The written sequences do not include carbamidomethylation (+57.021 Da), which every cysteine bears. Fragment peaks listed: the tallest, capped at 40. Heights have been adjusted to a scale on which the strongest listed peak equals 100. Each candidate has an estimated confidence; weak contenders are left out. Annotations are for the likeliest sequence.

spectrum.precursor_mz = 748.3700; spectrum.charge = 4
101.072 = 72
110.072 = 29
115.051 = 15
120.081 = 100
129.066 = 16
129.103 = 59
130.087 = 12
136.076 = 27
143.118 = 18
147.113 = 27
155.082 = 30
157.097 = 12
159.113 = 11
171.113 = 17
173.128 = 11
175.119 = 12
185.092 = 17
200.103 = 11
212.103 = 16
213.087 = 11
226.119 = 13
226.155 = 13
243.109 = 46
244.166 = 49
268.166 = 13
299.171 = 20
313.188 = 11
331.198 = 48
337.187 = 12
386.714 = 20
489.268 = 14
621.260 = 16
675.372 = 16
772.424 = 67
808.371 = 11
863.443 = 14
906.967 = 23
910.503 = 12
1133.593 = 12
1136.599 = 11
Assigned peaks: 147.113 = y(1) +K, 331.198 = y(3) +PS, 489.268 = y(5) +SA, 675.372 = y(7) +SV, 772.424 = y(8) +P, 386.714 = y(8)++, 621.260 = b(6), 129.103 = y(1)-H2O, 130.087 = y(1)-NH3, 313.188 = y(3)-H2O, 157.097 = y(3)-H2O++, 129.066 = int. GA, 143.118 = int. VA-CO, 155.082 = int. GP, 171.113 = int. VA, 185.092 = int. PS, 200.103 = int. AQ, 226.119 = int. GPA, 226.155 = int. PK, 299.171 = int. AVGA, 101.072 = imm(Q), 110.072 = imm(H), 120.081 = imm(F), 136.076 = imm(Y)
Peptide candidates:
#1 EGPAHEPKFQYCVAVGAQTFPSVSAPSK as its M+1 isotope | 0.60
Observed mass: 2989.451 Da (M+1 peak)

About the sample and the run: Organism: Homo sapiens. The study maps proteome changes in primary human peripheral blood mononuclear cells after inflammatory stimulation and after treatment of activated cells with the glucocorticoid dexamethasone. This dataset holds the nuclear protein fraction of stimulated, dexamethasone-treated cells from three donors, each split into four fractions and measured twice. Experimental condition: material: peripheral blood mononuclear cells; treatment: inflammatory stimulation plus dexamethasone; extract: nuclear proteins; method: Q Exactive LC-MS/MS. Digestion enzyme: trypsin. Fragmentation by HCD.